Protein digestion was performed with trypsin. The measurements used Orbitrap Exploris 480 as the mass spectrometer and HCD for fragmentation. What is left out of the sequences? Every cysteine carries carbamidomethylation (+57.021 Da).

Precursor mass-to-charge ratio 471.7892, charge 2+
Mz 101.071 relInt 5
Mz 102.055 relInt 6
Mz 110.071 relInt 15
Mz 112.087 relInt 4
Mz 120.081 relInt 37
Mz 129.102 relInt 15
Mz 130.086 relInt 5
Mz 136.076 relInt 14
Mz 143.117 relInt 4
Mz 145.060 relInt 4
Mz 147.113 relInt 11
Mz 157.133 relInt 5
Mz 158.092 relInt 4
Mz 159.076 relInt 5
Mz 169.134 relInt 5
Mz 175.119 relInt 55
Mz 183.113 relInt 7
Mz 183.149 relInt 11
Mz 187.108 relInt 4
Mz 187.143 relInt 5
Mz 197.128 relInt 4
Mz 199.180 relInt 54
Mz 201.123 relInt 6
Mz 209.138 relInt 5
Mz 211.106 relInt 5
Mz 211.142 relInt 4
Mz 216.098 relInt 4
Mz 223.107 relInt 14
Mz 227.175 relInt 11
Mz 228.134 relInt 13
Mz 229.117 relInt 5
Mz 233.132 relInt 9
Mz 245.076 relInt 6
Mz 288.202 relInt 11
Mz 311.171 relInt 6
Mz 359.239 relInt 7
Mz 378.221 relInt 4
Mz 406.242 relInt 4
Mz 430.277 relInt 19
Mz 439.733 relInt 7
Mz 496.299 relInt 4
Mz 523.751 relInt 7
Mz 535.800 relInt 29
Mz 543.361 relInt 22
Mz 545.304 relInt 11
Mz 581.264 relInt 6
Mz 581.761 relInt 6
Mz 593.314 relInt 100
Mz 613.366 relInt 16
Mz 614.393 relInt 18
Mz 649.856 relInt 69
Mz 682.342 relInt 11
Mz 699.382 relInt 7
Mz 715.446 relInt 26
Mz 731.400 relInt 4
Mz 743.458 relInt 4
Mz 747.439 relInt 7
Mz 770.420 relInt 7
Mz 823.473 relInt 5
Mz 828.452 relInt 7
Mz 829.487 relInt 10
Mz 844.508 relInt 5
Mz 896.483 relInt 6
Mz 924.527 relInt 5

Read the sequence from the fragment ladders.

With m/z 471.7892 and charge 2+, the precursor has a neutral mass of 941.564 Da.

Starting from water plus a proton (19.018), the y series reads from the C-terminus:
y1 175.119: +156.101 = R
y2 288.202: +113.083 = L/I
y3 359.239: +71.037 = A
y4 430.277: +71.038 = A
y5 543.361: +113.084 = L/I
y6 614.393: +71.032 = A
y7 715.446: +101.053 = T
y8 829.487: +114.041 = N
Interval from the last y ion to the full peptide (MH+): 113.08 = L/I

The assignment is LNTAIAAIR, and calculation gives its mass as 941.566 Da. Telling L from I takes more than these masses.

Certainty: 0.99
Fragment matches:
m/z 175.119: y1 +R
m/z 288.202: y2 +I
m/z 359.239: y3 +A
m/z 430.277: y4 +A
m/z 543.361: y5 +I
m/z 614.393: y6 +A
m/z 715.446: y7 +T
m/z 829.487: y8 +N
m/z 228.134: b2 +LN
m/z 158.092: y1-17
m/z 406.242: y8-18^2+
m/z 211.106: b2-17
m/z 311.171: b3-18
m/z 112.087: immonium R-17